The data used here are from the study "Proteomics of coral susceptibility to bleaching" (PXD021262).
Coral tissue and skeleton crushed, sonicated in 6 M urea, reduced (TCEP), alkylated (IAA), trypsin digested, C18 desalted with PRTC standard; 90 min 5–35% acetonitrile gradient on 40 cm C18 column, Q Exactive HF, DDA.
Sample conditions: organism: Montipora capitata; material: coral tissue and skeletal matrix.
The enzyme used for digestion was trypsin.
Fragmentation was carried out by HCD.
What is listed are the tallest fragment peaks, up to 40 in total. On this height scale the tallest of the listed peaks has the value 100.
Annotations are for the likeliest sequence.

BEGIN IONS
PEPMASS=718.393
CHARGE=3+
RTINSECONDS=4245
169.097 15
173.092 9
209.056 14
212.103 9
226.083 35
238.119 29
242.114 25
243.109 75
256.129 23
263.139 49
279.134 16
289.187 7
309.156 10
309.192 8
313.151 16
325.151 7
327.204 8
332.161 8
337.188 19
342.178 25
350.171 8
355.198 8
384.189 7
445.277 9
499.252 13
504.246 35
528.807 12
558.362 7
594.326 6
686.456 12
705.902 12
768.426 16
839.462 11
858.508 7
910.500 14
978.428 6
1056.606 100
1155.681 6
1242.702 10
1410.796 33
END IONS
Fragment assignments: y3 (289.19) | y5 (445.28) | y6 (558.36) | y7 (686.46) | y9 (858.51) | y11 (1056.61) | y11^2 (528.81) | y12 (1155.68) | y13 (1242.70) | y15 (1410.80) | y15^2 (705.90) | b2 (243.11) | b3 (342.18) | b2-NH3 (226.08) | b3-NH3 (325.15) | internal AP (169.10) | internal TA (173.09) | internal SAP-H2O (238.12) | internal SAP (256.13) | internal PASV (355.20) | internal PTGDK (499.25)
Top hit: NQVTAASAPASVPTGDKIGVAAK (prob. 99%)
Molecular formula: C92H157N27O32; Calculated mass: 2152.1488 Da; Intensity explained: 61%; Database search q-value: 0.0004; Neutral mass: 2152.157 Da; Order not shown by the fragments: N1-Q2, T4-A8, P9-A10, P13-T14, G15-D16, G19-V20, A21-K23